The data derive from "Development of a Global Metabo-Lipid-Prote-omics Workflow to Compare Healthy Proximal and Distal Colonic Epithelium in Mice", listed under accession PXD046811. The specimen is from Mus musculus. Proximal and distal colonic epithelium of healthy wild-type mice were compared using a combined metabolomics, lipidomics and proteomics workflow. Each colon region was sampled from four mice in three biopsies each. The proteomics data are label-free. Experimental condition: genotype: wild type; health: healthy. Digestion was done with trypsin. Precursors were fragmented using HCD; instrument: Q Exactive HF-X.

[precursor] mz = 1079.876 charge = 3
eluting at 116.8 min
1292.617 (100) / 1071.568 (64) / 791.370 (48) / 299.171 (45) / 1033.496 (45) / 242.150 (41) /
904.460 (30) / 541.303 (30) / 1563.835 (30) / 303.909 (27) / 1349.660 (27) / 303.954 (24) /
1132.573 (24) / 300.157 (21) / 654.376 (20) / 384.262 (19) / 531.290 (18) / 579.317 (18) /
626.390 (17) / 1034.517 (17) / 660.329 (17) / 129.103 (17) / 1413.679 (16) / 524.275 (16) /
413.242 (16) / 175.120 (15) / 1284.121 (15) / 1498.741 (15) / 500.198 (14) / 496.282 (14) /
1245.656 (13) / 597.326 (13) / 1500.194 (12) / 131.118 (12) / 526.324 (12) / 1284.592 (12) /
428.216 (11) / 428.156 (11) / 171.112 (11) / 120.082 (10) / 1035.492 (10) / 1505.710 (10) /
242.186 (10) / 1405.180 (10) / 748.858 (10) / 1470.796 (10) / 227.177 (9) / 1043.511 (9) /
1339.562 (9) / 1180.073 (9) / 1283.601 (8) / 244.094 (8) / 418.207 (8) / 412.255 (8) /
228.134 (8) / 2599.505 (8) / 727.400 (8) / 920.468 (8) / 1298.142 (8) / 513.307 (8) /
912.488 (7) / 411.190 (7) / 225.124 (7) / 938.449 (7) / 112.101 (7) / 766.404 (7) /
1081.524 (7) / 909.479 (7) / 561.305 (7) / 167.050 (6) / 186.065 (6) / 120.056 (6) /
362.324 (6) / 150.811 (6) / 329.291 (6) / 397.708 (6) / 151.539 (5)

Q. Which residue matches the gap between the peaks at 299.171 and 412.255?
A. A difference of 113.084 is observed; it matches leucine or isoleucine (L/I), residue mass 113.084.

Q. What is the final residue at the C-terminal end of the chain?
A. R = arginine.

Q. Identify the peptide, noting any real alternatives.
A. LQGIEIPEGTDYKADSQFLVEIMEINER, 99%

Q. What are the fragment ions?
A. 175.12 [y1], 418.21 [y3], 531.29 [y4], 660.33 [y5], 791.37 [y6], 904.46 [y7], 1033.50 [y8], 1132.57 [y9], 1245.66 [y10], 1292.62 [y22++], 1413.68 [y24++], 1498.74 [y26++], 242.15 [b2], 299.17 [b3], 412.26 [b4], 541.30 [b5], 654.38 [b6], 1034.52 [y17-NH3++], 1283.60 [y22-H2O++], 1284.12 [y22-NH3++], 1405.18 [y24-NH3++], 225.12 [b2-NH3], 524.28 [b5-NH3], 920.47 [b9-NH3], 384.26 [a4], 513.31 [a5], 626.39 [a6], 171.11 [internal-GI], 228.13 [internal-IN], 244.09 [internal-NE], 300.16 [internal-GIE], 413.24 [internal-GIEI], 428.22 [internal-QGIE], 500.20 [internal-PEGTD], 120.08 [immonium F]

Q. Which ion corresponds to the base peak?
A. The signal at m/z 1292.617 corresponds to y22++, namely the last 22 residues (PEGTDYKADSQFLVEIMEINER), charge 2+.